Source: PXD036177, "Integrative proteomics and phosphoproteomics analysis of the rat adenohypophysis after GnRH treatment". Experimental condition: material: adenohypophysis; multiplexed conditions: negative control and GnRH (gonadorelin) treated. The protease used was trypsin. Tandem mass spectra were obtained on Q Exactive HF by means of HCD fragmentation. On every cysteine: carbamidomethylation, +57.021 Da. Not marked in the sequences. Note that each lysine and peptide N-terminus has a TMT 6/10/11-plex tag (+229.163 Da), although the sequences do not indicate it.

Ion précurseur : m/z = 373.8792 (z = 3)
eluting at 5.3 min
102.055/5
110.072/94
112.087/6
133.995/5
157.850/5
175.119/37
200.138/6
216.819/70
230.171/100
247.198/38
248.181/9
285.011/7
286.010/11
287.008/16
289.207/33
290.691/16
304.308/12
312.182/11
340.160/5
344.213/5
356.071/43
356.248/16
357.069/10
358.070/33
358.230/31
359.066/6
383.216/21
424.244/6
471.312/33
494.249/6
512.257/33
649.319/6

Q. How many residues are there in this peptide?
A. Peptide length = 7 residues.

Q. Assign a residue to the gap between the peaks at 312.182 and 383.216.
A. Here the gap is 71.034, a match for alanine (A) with its residue mass of 71.037.

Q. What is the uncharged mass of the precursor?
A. First m/z − 1.00728, then × 3: 1118.616 Da.

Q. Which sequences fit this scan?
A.
- QLHEAHR (confidence 99%)

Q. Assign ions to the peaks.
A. 102.055 immonium E, 110.072 immonium H, 112.087 immonium R-NH3, 175.119 y1, 230.171 tag ion, 312.182 y2, 358.230 b1, 383.216 y3, 471.312 b2, 494.249 y4-H2O, 512.257 y4, 649.319 y5